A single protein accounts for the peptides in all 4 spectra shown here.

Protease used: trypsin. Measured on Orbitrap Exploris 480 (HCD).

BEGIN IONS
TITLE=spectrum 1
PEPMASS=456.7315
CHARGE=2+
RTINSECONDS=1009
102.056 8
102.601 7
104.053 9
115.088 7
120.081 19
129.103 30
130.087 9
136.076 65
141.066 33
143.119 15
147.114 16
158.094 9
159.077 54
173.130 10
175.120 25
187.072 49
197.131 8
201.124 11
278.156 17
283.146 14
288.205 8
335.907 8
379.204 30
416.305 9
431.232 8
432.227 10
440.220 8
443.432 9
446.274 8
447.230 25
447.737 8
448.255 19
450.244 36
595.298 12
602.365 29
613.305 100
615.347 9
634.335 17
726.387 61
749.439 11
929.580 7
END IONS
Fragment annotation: 147.114: y1; 278.156: y2; 379.204: y3; 450.244: y4; 613.305: y5; 726.387: y6; 187.072: b2; 129.103: y1-18; 130.087: y1-17; 432.227: y4-18; 595.298: y5-18; 159.077: a2; 102.056: immonium E; 104.053: immonium M; 136.076: immonium Y
Candidate peptides:
1. GEIYATMK 99%

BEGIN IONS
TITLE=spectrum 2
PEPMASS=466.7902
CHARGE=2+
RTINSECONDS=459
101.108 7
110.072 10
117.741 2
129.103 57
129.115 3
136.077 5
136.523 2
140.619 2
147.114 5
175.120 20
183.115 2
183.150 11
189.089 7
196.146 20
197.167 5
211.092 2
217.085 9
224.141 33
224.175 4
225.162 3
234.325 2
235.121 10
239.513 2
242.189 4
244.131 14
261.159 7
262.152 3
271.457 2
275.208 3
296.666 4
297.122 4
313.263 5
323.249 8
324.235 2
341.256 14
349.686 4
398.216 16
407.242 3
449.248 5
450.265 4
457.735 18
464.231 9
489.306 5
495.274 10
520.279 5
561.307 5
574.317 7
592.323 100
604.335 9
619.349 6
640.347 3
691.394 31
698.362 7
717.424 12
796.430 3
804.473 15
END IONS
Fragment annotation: 147.114: y1; 261.159: y3; 398.216: y4; 495.274: y5; 592.323: y6; 296.666: y6^2; 691.394: y7; 804.473: y8; 242.189: b2; 341.256: b3; 129.103: y1-18; 244.131: y3-17; 224.175: b2-18; 225.162: b2-17; 323.249: b3-18; 324.235: b3-17; 101.108: a1; 313.263: a3; 235.121: int(PH); 110.072: immonium H
Candidate peptides:
1. KLVPPHGGK 99%

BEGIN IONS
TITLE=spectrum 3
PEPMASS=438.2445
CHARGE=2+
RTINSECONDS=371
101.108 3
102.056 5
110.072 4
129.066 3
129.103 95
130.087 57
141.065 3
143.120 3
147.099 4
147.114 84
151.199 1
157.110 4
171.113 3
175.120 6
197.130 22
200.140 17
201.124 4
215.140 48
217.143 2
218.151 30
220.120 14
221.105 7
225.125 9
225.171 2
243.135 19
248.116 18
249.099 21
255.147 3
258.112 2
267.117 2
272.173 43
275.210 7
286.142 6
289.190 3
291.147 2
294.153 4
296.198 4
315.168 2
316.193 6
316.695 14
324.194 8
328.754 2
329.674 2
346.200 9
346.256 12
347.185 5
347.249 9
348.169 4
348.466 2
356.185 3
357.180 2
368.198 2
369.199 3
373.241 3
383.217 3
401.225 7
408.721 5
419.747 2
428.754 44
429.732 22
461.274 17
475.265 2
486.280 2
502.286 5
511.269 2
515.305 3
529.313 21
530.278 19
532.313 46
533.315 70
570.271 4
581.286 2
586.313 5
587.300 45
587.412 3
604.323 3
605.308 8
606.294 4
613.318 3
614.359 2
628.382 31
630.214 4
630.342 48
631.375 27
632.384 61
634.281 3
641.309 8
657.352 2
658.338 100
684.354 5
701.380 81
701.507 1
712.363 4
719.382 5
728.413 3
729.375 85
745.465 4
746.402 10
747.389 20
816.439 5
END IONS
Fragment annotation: 147.114: y1; 218.151: y2; 289.190: y3; 606.294: y6; 719.382: y7; 530.278: b4; 587.300: b5; 294.153: b5^2; 658.338: b6; 329.674: b6^2; 729.375: b7; 129.103: y1-18; 130.087: y1-17; 200.140: y2-18; 201.124: y2-17; 570.271: b5-17; 641.309: b6-17; 356.185: b7-18^2; 373.241: a3; 502.286: a4; 630.342: a6; 701.380: a7; 429.732: prec-17^2; 258.112: int(EGA); 101.108: immonium K; 102.056: immonium E
Candidate peptides:
1. RLMEGAAK 99%

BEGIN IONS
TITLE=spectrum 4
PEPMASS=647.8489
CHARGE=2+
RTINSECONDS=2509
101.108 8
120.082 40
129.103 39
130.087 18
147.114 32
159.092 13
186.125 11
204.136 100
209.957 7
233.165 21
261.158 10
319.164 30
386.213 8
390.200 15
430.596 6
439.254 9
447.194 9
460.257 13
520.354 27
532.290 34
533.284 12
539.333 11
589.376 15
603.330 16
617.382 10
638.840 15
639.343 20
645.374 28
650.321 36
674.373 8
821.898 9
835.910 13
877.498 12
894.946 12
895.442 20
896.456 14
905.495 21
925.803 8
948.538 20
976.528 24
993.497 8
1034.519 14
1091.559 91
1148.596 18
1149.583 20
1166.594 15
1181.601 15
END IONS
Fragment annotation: 147.114: y1; 204.136: y2; 319.164: y3; 390.200: y4; 650.321: y6; 460.257: y8^2; 1181.601: y10; 261.158: b2; 532.290: b4; 645.374: b5; 905.495: b7; 976.528: b8; 1091.559: b9; 129.103: y1-18; 130.087: y1-17; 186.125: y2-18; 233.165: a2; 617.382: a5; 877.498: a7; 948.538: a8; 638.840: prec-18^2; 447.194: int(PYAD); 101.108: immonium K; 120.082: immonium F; 639.343: prec-18^2 iso1
Candidate peptides:
1. IFDRIPYADGK 99%

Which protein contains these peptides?
sulfate adenylyltransferase (sat, A0A4P6HMC6, Solidesulfovibrio carbinolicus).

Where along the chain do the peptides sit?
KLVPPHGGK (3-11), RLMEGAAK (16-23), GEIYATMK (109-116), IFDRIPYADGK (324-334).

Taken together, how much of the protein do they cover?
They cover 8% of the protein, 36 of its 430 residues.